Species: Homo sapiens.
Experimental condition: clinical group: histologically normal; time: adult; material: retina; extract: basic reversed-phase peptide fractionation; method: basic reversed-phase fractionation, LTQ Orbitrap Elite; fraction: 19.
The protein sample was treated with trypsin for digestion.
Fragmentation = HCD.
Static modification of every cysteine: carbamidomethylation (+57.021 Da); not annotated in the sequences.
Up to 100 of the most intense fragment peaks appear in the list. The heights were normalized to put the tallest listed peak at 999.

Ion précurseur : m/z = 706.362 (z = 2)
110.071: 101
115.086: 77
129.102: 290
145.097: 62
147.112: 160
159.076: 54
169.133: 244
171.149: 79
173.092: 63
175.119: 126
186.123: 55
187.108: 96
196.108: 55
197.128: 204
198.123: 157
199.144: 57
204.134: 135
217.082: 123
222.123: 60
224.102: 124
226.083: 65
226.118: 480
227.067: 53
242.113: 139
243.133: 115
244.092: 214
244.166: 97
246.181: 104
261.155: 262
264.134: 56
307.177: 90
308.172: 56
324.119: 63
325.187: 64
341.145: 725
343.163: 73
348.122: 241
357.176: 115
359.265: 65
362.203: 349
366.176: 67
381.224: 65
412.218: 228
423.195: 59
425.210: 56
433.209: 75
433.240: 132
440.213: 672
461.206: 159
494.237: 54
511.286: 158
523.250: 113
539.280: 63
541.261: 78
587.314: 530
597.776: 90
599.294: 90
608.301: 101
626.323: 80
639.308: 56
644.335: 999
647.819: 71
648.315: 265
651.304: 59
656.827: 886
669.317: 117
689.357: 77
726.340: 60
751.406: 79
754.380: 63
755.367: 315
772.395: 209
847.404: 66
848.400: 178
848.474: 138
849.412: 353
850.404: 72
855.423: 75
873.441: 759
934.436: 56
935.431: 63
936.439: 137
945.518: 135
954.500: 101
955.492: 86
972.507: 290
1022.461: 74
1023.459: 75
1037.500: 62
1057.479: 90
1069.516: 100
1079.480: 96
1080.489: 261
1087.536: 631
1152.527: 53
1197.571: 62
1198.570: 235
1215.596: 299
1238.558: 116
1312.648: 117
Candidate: VPQDVTQGPGATGGK
Chance of being right: 0.99
PTMs: none
Elemental formula: C59H98N18O22
Monoisotopic mass: 1410.7103 Da
Matched intensity: 69%
Bonds covered: 13 of 14
Species: Homo sapiens
Ions assigned:
* 147.112 = y1
* 204.134 = y2
* 261.155 = y3
* 362.203 = y4
* 433.240 = y5
* 587.314 = y7
* 644.335 = y8
* 772.395 = y9
* 873.441 = y10
* 972.507 = y11
* 1087.536 = y12
* 1215.596 = y13
* 608.301 = y13 2+
* 1312.648 = y14
* 656.827 = y14 2+
* 197.128 = b2
* 325.187 = b3
* 440.213 = b4
* 539.280 = b5
* 129.102 = y1-H2O
* 186.123 = y2-H2O
* 187.108 = y2-NH3
* 626.323 = y8-H2O
* 754.380 = y9-H2O
* 755.367 = y9-NH3
* 855.423 = y10-H2O
* 954.500 = y11-H2O
* 1069.516 = y12-H2O
* 1198.570 = y13-NH3
* 599.294 = y13-H2O 2+
* 647.819 = y14-H2O 2+
* 648.315 = y14-NH3 2+
* 307.177 = b3-H2O
* 169.133 = a2
* 412.218 = a4
* 511.286 = a5
* 145.097 = int. AT-CO
* 159.076 = int. TG
* 173.092 = int. AT
* 198.123 = int. PQ-CO
* 226.118 = int. PQ
* 244.092 = int. QD
* 341.145 = int. PQD
* 343.163 = int. QDV
* 541.261 = int. PQDVT
* 669.317 = int. PQDVTQ